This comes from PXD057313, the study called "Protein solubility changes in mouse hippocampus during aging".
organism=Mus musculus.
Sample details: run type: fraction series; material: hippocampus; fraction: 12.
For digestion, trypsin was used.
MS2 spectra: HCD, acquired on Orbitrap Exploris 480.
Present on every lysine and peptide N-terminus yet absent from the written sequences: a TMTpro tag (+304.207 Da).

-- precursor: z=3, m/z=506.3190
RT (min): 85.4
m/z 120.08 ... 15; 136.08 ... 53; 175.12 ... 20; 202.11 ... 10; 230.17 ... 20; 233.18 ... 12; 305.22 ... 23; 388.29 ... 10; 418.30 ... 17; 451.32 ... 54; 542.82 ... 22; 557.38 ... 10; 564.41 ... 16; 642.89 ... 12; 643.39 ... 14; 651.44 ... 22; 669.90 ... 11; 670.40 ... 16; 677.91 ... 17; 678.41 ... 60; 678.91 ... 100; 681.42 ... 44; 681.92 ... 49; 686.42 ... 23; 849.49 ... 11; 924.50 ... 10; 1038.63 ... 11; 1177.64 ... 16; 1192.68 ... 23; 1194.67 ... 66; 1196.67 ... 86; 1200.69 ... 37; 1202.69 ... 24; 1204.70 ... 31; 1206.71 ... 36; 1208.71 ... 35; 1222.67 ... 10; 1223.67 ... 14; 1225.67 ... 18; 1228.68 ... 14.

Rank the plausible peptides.
LREYSLK
Reliability: near certain

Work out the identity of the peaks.
Y immonium: 136.08
whole tag: 305.22
b1: 418.30
y1: 451.32
b2-NH3: 557.38
y2: 564.41
y3: 651.44
b3-NH3: 686.42
b4-NH3: 849.49

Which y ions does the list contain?
y1, y2 and y3.